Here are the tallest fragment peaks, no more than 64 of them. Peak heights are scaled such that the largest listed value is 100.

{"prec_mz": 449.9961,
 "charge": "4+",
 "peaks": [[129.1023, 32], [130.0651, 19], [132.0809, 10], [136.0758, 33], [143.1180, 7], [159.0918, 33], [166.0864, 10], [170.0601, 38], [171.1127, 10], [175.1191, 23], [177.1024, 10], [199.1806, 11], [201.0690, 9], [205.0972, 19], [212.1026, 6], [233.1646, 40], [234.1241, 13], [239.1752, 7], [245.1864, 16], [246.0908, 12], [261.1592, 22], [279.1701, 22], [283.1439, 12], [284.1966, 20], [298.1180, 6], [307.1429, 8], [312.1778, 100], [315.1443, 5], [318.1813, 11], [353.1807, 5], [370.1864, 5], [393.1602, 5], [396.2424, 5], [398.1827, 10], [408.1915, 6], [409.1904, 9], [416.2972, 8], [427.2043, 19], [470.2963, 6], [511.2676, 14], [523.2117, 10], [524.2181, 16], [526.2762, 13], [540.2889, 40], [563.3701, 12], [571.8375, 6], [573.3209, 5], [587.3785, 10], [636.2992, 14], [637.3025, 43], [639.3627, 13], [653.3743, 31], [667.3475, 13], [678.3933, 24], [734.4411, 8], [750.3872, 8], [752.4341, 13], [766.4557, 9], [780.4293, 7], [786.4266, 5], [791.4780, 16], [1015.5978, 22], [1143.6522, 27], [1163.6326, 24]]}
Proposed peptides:
#1 LNAC[Carbamidomethyl]GM[Oxidation]VLRLLIDHR: strong, 90%
PTMs: carbamidomethylation on C4 and oxidation on M6 | Intensity explained: 23% | Bonds covered: 6 of 14 | Species: Nematostella vectensis
Peak annotations: y(1) at 175.1191, y(2) at 312.1778, y(5)-H2O++ at 318.1813, y(3)-H2O at 409.1904, y(3) at 427.2043, y(4) at 540.2889, y(5) at 653.3743, y(6) at 766.4557

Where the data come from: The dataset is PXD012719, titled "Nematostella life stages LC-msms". The sample material stems from Nematostella vectensis. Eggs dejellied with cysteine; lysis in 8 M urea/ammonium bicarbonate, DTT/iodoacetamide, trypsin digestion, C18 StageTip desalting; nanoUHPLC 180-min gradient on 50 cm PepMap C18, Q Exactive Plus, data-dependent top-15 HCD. For digestion, trypsin was used. Processing: isotope clusters collapsed and converted to charge 1; other peaks left as measured.